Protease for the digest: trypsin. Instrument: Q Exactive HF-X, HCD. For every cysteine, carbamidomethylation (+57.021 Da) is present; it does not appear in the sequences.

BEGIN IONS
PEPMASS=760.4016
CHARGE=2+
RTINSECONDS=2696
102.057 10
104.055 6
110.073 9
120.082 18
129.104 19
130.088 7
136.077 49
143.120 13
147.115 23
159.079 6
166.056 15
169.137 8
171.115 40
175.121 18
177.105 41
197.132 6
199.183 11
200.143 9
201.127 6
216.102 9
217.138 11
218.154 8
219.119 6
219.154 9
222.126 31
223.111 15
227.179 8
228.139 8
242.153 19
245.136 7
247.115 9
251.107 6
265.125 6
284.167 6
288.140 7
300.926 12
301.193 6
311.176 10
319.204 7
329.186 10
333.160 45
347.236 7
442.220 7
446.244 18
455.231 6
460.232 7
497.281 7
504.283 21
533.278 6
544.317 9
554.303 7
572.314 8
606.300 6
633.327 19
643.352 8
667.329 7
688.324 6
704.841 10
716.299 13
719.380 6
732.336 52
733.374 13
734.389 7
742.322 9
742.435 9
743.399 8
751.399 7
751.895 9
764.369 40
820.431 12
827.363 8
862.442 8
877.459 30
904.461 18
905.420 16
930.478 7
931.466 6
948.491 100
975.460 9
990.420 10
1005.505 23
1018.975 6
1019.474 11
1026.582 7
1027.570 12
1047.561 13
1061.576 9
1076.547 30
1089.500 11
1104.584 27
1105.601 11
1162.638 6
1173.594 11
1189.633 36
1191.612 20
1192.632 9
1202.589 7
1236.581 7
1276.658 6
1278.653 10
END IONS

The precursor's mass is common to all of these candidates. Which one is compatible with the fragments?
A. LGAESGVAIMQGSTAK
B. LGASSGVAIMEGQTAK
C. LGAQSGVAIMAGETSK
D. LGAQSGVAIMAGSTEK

Answer: B, LGASSGVAIMEGQTAK. Count the b and y ions that match: 5 for A, 16 for B, 4 for C and 4 for D.

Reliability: secure
Peak labels:
  102.057 imm E
  104.055 imm M
  129.104 y1-H2O
  130.088 y1-NH3
  143.120 a2
  147.115 y1
  171.115 b2
  200.143 y2-H2O
  201.127 y2-NH3
  216.102 int. GAS
  218.154 y2
  228.139 int. GVA
  242.153 b3
  301.193 y3-H2O
  311.176 b4-H2O
  319.204 y3
  329.186 b4
  455.231 b6-H2O
  504.283 y5
  544.317 a7
  554.303 b7-H2O
  572.314 b7
  633.327 y6
  643.352 b8
  751.399 precursor-H2O 2+
  751.895 precursor-NH3 2+
  764.369 y7
  877.459 y8
  930.478 y9-H2O
  931.466 y9-NH3
  948.491 y9
  1047.561 y10
  1104.584 y11
  1173.594 y12-H2O
  1191.612 y12
  1278.653 y13